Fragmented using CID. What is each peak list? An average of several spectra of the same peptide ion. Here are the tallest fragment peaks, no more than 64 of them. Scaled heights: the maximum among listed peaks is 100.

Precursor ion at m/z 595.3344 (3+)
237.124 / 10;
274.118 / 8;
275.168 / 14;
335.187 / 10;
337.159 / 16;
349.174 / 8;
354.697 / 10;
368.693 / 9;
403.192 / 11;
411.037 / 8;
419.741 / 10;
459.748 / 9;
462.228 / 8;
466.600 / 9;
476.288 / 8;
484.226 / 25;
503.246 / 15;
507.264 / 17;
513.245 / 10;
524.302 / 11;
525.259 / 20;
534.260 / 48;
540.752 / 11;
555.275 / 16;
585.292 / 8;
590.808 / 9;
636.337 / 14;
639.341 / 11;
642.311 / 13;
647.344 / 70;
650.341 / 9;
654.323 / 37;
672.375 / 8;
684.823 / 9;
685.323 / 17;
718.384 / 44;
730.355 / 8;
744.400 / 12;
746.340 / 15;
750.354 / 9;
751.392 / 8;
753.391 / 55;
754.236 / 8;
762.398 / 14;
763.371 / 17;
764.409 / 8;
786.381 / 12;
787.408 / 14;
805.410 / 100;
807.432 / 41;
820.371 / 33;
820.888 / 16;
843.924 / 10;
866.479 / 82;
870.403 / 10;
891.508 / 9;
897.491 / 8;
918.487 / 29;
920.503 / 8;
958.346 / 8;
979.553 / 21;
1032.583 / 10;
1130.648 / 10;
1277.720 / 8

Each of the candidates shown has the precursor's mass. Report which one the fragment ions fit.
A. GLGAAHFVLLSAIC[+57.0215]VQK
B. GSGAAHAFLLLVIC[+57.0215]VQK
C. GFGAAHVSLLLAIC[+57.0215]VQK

Choice A, GLGAAHFVLLSAIC[+57.0215]VQK.

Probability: 99%
Marked peaks:
274.118: internal IC[+57.0215]
275.168: y2
337.159: internal GAAH
459.748: y8 2+
507.264: b6
534.260: y4
647.344: y5
654.323: b7
718.384: y6
753.391: b8
787.408: y7-H2O
805.410: y7
807.432: y15 2+
866.479: b9
918.487: y8
979.553: b10
1130.648: y10
1277.720: y11